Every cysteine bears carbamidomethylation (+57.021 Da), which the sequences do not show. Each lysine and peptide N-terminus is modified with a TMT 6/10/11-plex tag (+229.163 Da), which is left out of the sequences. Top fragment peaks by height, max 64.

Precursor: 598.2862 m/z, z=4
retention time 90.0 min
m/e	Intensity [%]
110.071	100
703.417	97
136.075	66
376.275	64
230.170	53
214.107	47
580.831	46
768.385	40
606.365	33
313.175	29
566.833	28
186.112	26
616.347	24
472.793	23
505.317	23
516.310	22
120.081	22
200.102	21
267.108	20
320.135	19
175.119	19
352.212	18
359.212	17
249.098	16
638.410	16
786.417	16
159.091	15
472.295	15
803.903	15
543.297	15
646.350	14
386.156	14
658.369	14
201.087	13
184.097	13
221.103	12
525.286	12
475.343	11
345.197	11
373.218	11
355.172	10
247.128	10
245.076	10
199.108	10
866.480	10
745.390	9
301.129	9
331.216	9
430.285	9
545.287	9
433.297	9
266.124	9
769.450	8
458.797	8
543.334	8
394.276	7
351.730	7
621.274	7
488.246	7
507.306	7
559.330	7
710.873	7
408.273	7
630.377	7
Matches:
#1 DKLESEMEDAYHEHQA 0.99
Chemical formula: C96[13C]8H158N24[15N]2O36S
Calculated monoisotopic mass: 2389.1262 Da
Mass error: -4.4 ppm
Intensity explained: 36%
Bond coverage: 12 of 15
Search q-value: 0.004
From protein: Splicing factor, proline- and glutamine-rich (SFPQ, P23246)
Location: 517-532
Taxon: Homo sapiens
Observed mass: 2389.116 Da
Peak identities: 110.071 imm H | 136.075 imm Y | 230.170 whole tag | 580.831 b6++ | 768.385 b9++ | 472.793 b4++ | 516.310 b5++ | 200.102 y2-H2O | 803.903 b10++ | 646.350 b7++ | 201.087 y2-NH3 | 345.197 b1 | 355.172 y3 | 351.730 b2++ | 621.274 y5 | 507.306 b5-H2O++ | 710.873 b8++ | 408.273 b3++

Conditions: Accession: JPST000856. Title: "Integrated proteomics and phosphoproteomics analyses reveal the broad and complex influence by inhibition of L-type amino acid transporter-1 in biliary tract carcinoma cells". organism=Homo sapiens. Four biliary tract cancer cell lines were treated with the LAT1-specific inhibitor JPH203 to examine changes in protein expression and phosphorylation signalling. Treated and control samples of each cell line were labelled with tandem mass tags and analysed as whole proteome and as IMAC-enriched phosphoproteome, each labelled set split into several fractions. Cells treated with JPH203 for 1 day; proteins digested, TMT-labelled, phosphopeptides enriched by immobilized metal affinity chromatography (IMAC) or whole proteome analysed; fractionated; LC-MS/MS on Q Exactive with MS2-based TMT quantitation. Proteins were proteolysed with trypsin. Recorded on Q Exactive.